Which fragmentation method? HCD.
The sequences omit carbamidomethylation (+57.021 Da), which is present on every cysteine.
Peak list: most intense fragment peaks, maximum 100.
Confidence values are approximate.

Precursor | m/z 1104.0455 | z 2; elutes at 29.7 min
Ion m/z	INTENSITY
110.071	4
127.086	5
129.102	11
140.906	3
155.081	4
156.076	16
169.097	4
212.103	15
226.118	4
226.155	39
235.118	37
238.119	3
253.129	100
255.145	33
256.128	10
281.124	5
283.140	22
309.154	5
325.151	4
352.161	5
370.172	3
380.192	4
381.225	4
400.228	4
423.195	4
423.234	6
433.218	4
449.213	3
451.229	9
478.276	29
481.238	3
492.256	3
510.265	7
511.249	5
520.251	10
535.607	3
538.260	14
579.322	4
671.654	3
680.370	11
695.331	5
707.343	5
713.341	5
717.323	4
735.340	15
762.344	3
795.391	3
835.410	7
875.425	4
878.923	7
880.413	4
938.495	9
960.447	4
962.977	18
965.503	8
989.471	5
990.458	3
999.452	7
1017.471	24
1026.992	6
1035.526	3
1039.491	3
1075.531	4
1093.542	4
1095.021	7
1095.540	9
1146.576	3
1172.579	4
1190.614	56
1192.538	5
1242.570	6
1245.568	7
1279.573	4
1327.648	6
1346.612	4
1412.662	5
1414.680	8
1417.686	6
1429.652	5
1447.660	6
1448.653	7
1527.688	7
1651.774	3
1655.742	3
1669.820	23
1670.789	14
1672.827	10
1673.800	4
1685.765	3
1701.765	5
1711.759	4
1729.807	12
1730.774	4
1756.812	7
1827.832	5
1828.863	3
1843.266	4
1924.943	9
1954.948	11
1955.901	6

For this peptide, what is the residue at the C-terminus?
Histidine, H.

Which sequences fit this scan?
GPGAPASPSASHPQGLDTTPKPH
ID confidence: very high, 99%
Other candidates: none found

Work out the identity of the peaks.
110.071	immonium H
127.086	a2
155.081	b2
156.076	y1
169.097	int AP
212.103	b3
226.118	int PQ
226.155	int PK
235.118	y2-H2O
238.119	int PAS-H2O
253.129	y2
255.145	a4
256.128	int PAS
283.140	b4
380.192	b5
381.225	y3
423.234	a6
433.218	b6-H2O
451.229	b6
478.276	y4
481.238	int PGAPAS
510.265	a7
511.249	int PQGLD
520.251	b7-H2O
538.260	b7
579.322	y5
680.370	y6
795.391	y7
835.410	y16^2+
878.923	y17^2+
880.413	b11
962.977	y19^2+
965.503	y9
989.471	a12
999.452	b12-H2O
1017.471	b12
1026.992	y21^2+
1075.531	y22^2+
1095.540	prec-NH3^2+
1190.614	y11
1242.570	b14
1669.820	y16
1729.807	b19
1924.943	y19
1954.948	b21

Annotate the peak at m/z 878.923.
m/z 878.923, ion y17^2+, the last 17 residues (SPSASHPQGLDTTPKPH), charge 2+.

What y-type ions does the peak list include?
y1, y2, y3, y4, y5, y6, y7, y9, y11, y16, y17, y19, y21 and y22.

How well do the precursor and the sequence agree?
Calculation gives m/z 1104.0456, hence an error of -0.1 ppm.